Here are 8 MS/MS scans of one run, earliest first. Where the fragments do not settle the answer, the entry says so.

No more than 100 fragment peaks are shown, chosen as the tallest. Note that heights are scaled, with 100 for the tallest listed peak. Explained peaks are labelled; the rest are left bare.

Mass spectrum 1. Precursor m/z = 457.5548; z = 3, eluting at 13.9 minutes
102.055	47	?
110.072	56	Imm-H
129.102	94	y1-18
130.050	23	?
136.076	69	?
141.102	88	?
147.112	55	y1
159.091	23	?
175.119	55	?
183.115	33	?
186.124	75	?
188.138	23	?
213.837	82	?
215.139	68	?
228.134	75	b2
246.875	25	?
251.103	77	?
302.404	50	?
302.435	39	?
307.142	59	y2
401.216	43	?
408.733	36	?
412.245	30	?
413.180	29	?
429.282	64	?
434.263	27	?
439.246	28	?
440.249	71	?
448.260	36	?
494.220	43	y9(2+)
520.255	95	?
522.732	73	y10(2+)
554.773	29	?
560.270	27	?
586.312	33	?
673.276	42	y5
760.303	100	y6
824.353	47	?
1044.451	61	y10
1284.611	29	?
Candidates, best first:
  INVGGGLSGDH(cam)C(cam)K (65%)
  INVGGGLSGD(cam)HC(cam)K (5%)
  something else (30%)
The site of the modification is ambiguous.
Observed mass: 1369.643 Da

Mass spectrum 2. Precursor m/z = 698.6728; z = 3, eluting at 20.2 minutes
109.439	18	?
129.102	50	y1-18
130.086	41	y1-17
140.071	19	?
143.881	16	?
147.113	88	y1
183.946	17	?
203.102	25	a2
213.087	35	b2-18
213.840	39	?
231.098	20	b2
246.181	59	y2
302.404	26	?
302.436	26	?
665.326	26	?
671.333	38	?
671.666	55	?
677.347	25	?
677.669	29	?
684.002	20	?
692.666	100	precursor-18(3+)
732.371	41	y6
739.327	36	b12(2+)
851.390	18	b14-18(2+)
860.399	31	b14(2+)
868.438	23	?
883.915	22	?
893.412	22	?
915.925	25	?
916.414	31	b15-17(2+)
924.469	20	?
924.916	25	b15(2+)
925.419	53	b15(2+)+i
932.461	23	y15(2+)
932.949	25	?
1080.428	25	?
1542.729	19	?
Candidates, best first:
  ETEGLRQEM(ox)SK(cam)DLEEVK (30%)
  something else (70%)
Observed mass: 2092.997 Da

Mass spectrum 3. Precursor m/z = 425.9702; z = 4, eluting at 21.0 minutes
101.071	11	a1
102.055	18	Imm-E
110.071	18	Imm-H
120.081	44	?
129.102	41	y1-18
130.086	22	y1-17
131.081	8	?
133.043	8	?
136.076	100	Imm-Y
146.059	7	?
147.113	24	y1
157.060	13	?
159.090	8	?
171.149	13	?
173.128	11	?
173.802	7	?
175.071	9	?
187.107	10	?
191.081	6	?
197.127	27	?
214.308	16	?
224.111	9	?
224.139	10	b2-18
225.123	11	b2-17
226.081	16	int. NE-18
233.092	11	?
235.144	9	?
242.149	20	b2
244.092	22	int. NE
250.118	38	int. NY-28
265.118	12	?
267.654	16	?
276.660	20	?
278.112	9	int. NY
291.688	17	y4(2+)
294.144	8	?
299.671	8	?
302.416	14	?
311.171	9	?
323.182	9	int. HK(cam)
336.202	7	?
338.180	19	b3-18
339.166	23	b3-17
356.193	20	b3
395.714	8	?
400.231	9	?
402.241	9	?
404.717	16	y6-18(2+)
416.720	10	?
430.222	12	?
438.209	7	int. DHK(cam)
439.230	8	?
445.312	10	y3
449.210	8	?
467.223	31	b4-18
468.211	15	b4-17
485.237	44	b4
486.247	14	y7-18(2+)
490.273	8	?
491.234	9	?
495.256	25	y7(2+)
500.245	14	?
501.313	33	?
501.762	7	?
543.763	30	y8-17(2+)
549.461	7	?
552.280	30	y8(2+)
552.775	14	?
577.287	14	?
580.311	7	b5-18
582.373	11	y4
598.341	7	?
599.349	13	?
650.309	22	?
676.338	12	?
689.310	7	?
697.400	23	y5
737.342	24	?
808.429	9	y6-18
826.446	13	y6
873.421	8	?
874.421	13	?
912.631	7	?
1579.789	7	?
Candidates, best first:
  QLNEINYEDHK(cam)LK (70%)
  something else (30%)
Observed mass: 1699.852 Da

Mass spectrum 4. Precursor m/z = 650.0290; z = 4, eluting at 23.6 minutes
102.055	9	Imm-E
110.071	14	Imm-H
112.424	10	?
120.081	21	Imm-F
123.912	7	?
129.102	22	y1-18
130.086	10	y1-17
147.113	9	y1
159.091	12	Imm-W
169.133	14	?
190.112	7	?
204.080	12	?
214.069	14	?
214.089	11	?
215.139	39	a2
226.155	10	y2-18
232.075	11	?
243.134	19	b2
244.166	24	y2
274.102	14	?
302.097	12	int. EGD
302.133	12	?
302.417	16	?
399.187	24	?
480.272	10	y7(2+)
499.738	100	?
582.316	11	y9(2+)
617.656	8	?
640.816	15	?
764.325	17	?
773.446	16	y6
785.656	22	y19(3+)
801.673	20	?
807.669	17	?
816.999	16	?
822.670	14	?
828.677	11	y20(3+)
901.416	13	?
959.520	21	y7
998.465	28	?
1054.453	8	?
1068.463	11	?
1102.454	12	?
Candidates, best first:
  IEGDEEM(ox)HC(cam)SDDGFWSK(cam)EKPK (20%)
  IEGDEEM(ox)HC(cam)SDDGFWSKEK(cam)PK (20%)
  something else (60%)
The site of the modification is ambiguous.
Observed mass: 2596.087 Da

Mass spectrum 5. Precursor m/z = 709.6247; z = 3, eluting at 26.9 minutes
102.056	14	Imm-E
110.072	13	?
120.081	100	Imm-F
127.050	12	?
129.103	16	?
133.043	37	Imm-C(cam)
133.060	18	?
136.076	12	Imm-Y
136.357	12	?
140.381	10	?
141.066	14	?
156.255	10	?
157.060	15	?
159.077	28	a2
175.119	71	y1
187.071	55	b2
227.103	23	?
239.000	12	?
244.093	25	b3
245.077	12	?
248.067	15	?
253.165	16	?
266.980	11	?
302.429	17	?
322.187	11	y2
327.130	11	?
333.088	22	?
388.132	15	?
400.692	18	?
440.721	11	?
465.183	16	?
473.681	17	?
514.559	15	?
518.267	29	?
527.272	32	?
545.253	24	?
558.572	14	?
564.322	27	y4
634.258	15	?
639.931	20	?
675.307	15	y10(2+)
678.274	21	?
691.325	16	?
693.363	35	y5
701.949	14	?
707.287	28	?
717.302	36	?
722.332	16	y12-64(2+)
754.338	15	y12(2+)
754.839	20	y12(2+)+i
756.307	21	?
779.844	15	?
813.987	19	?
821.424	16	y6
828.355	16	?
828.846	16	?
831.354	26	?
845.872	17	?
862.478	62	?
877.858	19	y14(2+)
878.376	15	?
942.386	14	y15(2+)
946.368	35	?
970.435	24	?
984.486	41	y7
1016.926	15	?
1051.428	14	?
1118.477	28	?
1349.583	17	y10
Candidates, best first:
  ADGESC(cam)SASMM(ox)YQEGK(cam)FR (50%)
  ADGESC(cam)SASM(ox)MYQEGK(cam)FR (25%)
  something else (25%)
The site of the modification is ambiguous.
Observed mass: 2125.852 Da

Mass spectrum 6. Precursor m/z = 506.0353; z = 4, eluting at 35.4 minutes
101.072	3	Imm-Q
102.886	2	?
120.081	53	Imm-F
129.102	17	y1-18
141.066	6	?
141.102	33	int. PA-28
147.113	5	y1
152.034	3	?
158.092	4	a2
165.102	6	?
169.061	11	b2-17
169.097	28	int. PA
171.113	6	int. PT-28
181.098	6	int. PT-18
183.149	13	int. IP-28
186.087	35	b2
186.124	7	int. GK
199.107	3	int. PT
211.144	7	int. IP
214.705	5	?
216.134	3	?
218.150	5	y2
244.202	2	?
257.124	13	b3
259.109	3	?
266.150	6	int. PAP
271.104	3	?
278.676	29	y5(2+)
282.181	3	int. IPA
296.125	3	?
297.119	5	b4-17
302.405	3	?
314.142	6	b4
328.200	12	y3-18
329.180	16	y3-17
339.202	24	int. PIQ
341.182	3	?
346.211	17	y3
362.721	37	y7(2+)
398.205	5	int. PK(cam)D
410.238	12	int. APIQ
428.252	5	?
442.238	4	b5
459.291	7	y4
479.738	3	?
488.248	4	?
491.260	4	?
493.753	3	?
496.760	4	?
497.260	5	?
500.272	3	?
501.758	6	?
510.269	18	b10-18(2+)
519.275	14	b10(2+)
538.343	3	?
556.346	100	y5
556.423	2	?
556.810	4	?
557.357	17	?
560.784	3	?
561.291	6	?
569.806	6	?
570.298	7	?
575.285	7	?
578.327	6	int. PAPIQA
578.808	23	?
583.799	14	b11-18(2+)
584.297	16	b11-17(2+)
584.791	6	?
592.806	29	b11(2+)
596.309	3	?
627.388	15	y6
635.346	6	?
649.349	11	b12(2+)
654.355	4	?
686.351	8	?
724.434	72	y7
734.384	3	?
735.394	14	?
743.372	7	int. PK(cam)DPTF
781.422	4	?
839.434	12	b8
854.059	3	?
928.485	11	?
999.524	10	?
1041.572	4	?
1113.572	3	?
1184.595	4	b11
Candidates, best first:
  ANAGKPK(cam)DPTFIPAPIQAK (40%)
  ANAGKPKD(cam)PTFIPAPIQAK (15%)
  ANAGK(cam)PKDPTFIPAPIQAK (15%)
  something else (30%)
The site of the modification is ambiguous.
Observed mass: 2020.112 Da

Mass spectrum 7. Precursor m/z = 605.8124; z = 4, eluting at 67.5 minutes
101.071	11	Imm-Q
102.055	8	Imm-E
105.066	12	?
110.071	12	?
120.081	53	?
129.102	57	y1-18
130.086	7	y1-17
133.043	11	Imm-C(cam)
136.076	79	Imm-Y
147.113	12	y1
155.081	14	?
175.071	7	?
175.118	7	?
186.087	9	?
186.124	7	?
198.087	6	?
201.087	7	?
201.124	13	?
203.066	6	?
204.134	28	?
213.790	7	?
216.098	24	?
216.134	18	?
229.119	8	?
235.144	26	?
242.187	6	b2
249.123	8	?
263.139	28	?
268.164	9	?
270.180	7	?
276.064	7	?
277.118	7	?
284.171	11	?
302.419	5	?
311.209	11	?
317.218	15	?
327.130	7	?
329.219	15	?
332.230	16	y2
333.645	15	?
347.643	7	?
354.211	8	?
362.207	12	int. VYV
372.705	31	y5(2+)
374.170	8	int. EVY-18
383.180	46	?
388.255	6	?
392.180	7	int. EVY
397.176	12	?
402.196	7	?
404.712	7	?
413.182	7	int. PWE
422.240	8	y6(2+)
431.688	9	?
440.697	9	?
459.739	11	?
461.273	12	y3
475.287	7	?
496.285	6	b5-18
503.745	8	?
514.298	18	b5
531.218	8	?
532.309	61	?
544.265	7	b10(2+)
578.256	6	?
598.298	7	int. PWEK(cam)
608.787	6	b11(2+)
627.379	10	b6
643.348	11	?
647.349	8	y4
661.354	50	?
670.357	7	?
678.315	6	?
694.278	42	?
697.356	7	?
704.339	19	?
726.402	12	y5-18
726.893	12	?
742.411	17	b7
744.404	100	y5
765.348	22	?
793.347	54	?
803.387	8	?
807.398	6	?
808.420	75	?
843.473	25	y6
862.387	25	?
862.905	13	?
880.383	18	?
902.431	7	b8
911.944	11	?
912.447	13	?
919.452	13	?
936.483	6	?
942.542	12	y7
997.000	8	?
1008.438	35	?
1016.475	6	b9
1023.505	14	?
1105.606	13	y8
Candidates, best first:
  KLGQSLDC(cam)NAEVYVVPWEK(cam)K (55%)
  KLGQSLDC(cam)NAEVYVVPWEKK(cam) (15%)
  something else (30%)
The site of the modification is ambiguous.
Observed mass: 2419.220 Da

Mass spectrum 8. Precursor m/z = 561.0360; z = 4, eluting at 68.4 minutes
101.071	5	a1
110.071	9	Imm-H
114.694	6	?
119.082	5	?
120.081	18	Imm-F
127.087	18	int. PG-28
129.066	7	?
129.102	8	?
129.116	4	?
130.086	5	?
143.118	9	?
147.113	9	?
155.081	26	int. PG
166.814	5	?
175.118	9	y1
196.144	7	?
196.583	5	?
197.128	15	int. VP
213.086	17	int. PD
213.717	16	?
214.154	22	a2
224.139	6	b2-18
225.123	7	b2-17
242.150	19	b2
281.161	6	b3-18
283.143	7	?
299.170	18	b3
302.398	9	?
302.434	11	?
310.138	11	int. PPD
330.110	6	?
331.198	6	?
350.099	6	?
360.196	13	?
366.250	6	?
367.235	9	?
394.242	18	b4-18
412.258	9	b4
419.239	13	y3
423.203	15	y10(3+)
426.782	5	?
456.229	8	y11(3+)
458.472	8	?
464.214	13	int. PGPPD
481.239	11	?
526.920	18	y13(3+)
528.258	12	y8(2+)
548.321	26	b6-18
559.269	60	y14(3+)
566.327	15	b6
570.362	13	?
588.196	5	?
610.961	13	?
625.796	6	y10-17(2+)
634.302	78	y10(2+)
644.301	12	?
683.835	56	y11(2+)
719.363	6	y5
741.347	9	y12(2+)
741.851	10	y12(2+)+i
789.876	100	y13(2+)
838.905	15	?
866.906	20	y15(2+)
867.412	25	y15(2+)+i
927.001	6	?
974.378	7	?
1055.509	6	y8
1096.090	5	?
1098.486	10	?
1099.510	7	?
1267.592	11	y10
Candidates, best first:
  QLGLPGPPDVPDH(cam)AAYHPFR (70%)
  something else (30%)
Observed mass: 2240.115 Da

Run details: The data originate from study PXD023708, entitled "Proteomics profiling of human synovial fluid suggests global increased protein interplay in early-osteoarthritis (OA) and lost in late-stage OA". Source organism: Homo sapiens. The study profiles the synovial fluid proteome of patients with late-stage knee osteoarthritis (arthroplasty), early knee osteoarthritis (arthroscopy for degenerative meniscal tear) and deceased controls without knee osteoarthritis. It examines differential expression and protein co-expression across the groups. Samples were measured mainly by data-independent acquisition, with some data-dependent runs. Hyaluronidase treatment, MARS Hu7 depletion, reduction/alkylation, ethanol precipitation, trypsin digestion, 30 kDa filter and C18 cleanup, iRT spike-in; EASY-nLC 1000 nano C18 125 min gradient on Q Exactive HF-X, DIA and DDA. Conditions of this sample: material: synovial fluid; clinical group: knee osteoarthritis. Protein cleavage by trypsin. Tandem mass spectra were obtained on Q Exactive HF-X by means of HCD fragmentation.